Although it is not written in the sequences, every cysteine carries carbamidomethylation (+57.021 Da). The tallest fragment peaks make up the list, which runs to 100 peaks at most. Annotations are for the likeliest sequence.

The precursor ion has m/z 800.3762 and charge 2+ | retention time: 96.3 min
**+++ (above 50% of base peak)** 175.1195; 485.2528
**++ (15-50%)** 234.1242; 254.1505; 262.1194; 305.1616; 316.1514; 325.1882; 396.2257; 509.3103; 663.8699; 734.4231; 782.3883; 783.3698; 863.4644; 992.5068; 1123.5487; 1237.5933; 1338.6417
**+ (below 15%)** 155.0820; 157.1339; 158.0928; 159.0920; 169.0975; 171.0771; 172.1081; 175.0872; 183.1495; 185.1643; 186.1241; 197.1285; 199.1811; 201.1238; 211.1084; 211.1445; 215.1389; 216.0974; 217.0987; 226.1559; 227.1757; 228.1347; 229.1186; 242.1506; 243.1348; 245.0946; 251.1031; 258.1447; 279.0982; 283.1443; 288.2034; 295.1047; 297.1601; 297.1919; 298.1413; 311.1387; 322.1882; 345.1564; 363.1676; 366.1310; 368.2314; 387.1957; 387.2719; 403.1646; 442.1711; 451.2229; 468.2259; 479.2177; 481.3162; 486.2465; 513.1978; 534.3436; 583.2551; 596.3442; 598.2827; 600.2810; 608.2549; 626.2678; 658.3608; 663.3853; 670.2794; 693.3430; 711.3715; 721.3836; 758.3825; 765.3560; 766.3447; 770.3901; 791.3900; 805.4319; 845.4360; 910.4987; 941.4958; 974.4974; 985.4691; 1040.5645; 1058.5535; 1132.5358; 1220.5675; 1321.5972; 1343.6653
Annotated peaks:
- 175.1195: y1 +R
- 288.2034: y2 +L
- 387.2719: y3 +V
- 534.3436: y4 +F
- 663.3853: y5 +E
- 734.4231: y6 +A
- 863.4644: y7 +E
- 992.5068: y8 +E
- 1123.5487: y9 +M
- 1237.5933: y10 +N
- 1338.6417: y11 +T
- 262.1194: b2 +NF
- 363.1676: b3 +T
- 608.2549: b5 +NM
- 158.0928: y1-NH3
- 974.4974: y8-H2O
- 1220.5675: y10-NH3
- 245.0946: b2-NH3
- 345.1564: b3-H2O
- 234.1242: a2
Sequences that fit:
* NFTNMEEAEFVLR - 99%
Elemental formula: C70H106N18O23S; Precursor error: -1.3 ppm; Share of listed intensity explained: 32%; Bonds covered: 11 of 12; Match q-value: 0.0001; From protein: TROVE domain-containing protein (A0A8R1WIG7); Organism: Bombyx mori; Residues the ladder does not order: N1-F2

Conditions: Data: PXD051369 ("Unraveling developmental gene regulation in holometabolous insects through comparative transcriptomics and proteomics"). Organism: Bombyx mori. Sample conditions: material: whole animal; time: pupa, day 3 post-pupation; stage: pupa. Proteolysis: trypsin. Precursors were fragmented using HCD; instrument: Orbitrap Exploris 480.